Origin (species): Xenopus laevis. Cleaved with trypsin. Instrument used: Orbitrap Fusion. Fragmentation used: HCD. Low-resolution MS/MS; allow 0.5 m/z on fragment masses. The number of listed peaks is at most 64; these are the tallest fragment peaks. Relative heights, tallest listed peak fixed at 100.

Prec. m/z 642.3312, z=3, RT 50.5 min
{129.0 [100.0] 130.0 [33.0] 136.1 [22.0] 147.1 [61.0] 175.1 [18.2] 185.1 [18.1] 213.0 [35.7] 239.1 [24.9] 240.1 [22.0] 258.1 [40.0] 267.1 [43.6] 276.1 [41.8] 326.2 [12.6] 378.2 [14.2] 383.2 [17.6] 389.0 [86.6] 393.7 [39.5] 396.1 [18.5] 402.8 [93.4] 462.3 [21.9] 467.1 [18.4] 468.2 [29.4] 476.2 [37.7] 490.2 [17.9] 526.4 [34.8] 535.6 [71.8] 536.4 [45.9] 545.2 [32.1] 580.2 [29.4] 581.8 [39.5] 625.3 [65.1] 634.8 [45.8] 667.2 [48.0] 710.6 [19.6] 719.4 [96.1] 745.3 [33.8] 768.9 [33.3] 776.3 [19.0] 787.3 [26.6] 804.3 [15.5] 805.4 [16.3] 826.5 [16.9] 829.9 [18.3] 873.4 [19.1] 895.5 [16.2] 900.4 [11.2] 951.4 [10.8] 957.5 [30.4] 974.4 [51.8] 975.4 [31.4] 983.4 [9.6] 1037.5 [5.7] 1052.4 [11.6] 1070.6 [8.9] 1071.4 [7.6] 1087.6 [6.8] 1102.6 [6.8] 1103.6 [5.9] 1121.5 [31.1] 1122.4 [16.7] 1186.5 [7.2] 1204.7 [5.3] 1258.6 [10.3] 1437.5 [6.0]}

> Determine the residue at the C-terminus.
Lysine, written K.

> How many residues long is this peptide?
A total of 17 residues.

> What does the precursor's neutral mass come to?
1923.972 Da, i.e. (m/z − 1.00728) × 3.

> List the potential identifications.
HEEAISHFTQSIGVIEK - 99%

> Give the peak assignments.
129.0 y1-H2O | 147.1 y1 | 239.1 a2 | 267.1 b2 | 276.1 y2 | 389.0 y3 | 396.1 b3 | 402.8 b7(2+) | 467.1 b4 | 476.2 b8(2+) | 545.2 y5 | 580.2 b5 | 581.8 b10-H2O(2+) | 625.3 b11-H2O(2+) | 634.8 b11(2+) | 667.2 b6 | 719.4 b13(2+) | 745.3 y7 | 768.9 b14(2+) | 776.3 a7 | 804.3 b7 | 829.9 y15(2+) | 873.4 y8 | 951.4 b8 | 974.4 y9 | 975.4 y9 isotope | 1052.4 b9 | 1121.5 y10 | 1122.4 y10 isotope | 1258.6 y11 | 1437.5 b13

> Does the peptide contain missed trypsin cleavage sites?
The peptide contains none.

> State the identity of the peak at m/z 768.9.
mz=768.9; ion=b14(2+); description=the first 14 residues (HEEAISHFTQSIGV), charge 2+